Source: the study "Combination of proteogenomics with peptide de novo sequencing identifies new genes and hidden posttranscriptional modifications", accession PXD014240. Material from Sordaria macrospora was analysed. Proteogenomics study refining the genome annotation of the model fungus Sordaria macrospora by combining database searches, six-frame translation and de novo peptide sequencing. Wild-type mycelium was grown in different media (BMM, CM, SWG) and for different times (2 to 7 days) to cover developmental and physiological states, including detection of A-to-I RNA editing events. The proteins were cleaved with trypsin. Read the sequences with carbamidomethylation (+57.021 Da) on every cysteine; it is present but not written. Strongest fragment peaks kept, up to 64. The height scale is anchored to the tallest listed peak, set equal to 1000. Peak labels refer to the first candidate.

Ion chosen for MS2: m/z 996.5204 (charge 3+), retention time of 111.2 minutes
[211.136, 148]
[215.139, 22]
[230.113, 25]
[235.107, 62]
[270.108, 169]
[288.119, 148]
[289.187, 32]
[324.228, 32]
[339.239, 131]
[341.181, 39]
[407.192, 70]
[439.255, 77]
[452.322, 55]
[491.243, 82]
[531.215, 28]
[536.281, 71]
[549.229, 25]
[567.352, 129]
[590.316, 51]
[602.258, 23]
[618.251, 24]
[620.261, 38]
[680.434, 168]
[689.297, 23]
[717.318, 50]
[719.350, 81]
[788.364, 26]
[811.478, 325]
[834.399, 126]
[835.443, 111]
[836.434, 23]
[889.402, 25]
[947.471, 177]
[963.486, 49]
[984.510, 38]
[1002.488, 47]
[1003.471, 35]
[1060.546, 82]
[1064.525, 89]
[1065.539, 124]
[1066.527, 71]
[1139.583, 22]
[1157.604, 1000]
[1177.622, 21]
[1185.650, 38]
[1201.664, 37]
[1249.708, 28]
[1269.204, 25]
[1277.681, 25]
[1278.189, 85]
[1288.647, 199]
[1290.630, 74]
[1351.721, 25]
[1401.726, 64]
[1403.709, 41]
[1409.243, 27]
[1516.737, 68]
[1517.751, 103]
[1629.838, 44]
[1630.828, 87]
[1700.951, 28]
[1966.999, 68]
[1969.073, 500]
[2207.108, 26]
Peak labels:
ion	m/z
y3 +AAK	289.187
y5 +SD	491.243
y6 +V	590.316
y7 +E	719.350
y8 +D	834.399
y9 +L	947.471
y10 +L	1060.546
y11 +P	1157.604
y12 +M	1288.647
y13 +I	1401.726
y14 +D	1516.737
y15 +L	1629.838
b3 +ATD	288.119
b6 +FGG	549.229
b7 +A	620.261
y11-H2O	1139.583
b3-H2O	270.108
b6-H2O	531.215
b7-H2O	602.258
b8-H2O	689.297
b9-H2O	788.364
b10-H2O	889.402
b11-H2O	1002.488
int(TI)	215.139
int(IPL)	324.228
int(PLK)	339.239
int(PLLD)	439.255
int(IPLK)	452.322
int(PLKLD)	567.352
int(PLKLDI)	680.434
y14 isotope	1517.751
Potential peptides:
1) ATDFGGASVTIPLKLDIMPLLDEVSDAAK, probability 0.90
Mods: none
Molecular formula: C133H219N31O44S
Monoisotopic mass: 2986.5573 Da
Mass error: -6.0 ppm
Matched intensity: 57%
From protein: Pentafunctional AROM polypeptide (SMACR_02366, A0A8S8ZL03)
Taxon: Sordaria macrospora
Order not fixed by the main ion series: A1-D3, F4-G6, S8-K14, S25-D26, A27-K29